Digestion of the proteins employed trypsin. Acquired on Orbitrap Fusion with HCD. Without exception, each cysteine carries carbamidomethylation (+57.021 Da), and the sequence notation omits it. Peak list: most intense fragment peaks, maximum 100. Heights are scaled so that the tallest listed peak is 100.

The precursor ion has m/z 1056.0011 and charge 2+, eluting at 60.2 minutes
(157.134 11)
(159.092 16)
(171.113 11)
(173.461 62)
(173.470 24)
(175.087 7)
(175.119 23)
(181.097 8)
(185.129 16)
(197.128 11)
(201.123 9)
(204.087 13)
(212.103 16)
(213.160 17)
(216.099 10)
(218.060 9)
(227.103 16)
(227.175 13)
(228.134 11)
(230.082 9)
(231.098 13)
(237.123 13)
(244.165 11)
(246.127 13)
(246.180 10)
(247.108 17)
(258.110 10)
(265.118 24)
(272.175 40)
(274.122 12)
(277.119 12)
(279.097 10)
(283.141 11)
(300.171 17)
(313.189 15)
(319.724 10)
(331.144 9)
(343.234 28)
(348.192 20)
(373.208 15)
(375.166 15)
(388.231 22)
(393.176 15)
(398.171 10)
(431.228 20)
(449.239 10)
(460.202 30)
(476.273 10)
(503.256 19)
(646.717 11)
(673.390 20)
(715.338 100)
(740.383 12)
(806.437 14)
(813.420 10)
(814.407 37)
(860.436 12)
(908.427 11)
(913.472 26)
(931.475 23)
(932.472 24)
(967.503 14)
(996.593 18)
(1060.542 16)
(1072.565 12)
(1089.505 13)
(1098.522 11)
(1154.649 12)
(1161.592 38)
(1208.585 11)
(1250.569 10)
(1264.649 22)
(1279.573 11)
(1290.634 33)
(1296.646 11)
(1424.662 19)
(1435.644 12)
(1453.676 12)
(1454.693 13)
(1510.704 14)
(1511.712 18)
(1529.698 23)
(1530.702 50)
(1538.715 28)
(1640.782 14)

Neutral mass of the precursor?
Neutral mass: 2109.988 Da; formula: (m/z − 1.00728) × 2.

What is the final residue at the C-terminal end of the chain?
K = lysine.

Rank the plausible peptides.
WICLNCGYIAESETAPVK
Conf.: 99%

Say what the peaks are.
246.18 (y2), 343.23 (y3), 860.44 (y8), 931.48 (y9), 1264.65 (y12), 1424.66 (y13), 1538.72 (y14), 300.17 (b2), 460.20 (b3), 913.47 (y9-H2O), 272.18 (a2), 159.09 (immonium W), 932.47 (y9+i)

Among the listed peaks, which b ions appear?
b2 and b3.

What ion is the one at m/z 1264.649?
Peak at m/z 1264.649, assigned y12: the last 12 residues (GYIAESETAPVK), charge 1+.